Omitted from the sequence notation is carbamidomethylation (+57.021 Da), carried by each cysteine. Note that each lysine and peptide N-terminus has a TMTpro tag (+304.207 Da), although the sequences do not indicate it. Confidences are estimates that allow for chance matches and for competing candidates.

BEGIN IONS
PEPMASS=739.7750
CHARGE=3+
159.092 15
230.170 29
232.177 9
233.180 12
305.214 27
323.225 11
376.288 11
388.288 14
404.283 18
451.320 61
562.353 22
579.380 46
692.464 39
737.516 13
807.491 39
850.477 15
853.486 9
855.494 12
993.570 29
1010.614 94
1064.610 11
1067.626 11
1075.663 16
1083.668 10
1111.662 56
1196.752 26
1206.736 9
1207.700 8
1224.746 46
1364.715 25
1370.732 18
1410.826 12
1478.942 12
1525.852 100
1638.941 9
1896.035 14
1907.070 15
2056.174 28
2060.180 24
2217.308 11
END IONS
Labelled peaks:
159.092 immonium W
305.214 whole tag
451.320 y1
562.353 y2-NH3
579.380 y2
692.464 y3
737.516 b1
807.491 y4
993.570 y5
1010.614 b4
1083.668 a5
1111.662 b5
1196.752 a6
1206.736 b6-H2O
1207.700 y7
1224.746 b6
1410.826 b7
1525.852 b8
1638.941 b9
2217.308 precursor
Hits:
* KSADTLWDIQK, 99%
Mods: only the fixed ones | Precursor mass error: +2.0 ppm | Share of listed intensity explained: 68% | Bond coverage: 8 of 10 | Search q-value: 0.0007 | Species: Homo sapiens | Observed mass: 2216.303 Da

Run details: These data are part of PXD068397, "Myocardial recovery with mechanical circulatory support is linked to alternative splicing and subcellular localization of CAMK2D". Biological source: Homo sapiens. The sample was digested using trypsin. For these measurements the instrument was Q Exactive HF-X. Fragment peaks have been charge-reduced to 1+ wherever their charge could be determined.